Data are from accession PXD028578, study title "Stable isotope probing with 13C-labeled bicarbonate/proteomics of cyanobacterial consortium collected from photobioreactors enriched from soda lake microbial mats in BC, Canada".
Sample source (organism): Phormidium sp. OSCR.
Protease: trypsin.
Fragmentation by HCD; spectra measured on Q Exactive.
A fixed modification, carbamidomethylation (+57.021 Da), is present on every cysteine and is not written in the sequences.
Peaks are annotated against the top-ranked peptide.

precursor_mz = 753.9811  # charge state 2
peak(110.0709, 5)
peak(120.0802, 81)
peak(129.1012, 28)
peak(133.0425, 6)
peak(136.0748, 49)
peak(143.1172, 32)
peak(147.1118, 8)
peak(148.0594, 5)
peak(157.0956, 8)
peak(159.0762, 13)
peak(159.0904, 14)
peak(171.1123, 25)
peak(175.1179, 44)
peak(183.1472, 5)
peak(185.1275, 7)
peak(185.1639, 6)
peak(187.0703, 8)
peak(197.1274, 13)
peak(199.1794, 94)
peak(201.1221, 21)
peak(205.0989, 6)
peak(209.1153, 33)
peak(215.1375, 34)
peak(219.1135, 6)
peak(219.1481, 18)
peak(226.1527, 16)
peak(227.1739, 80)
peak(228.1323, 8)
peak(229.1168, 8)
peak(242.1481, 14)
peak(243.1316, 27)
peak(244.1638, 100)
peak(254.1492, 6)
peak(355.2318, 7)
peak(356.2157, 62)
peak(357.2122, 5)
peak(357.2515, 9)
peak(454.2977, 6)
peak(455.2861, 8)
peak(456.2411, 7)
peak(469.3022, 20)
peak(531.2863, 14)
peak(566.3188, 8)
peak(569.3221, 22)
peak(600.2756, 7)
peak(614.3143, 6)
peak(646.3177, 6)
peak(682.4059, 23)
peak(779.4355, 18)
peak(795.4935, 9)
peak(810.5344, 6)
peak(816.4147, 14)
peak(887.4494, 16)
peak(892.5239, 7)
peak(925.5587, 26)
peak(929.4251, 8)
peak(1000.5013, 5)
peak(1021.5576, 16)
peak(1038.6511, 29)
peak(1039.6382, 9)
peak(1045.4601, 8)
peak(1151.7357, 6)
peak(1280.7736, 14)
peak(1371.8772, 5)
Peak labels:
y1 +K 147.1118
y2 +P 244.1638
y3 +I 357.2515
y7 810.5344
y8 +D 925.5587
y9 +L 1038.6511
y10 +I 1151.7357
y11 +E 1280.7736
b2 +LL 227.1739
b3 +E 356.2157
b4 +I 469.3022
y1-H2O 129.1012
y2-H2O 226.1527
a2 199.1794
int. QLI 355.2318
int. LVQL 454.2977
int. ILDL 455.2861
int. DLVQ 456.2411
Best match: LLEILDLVQLIPK
Confidence: near certain
Modified residues: none | Theoretical neutral mass: 1505.9433 Da | Precursor mass error: +2.9 ppm | Explained intensity: 43% | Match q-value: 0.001 | Precursor neutral mass: 1505.948 Da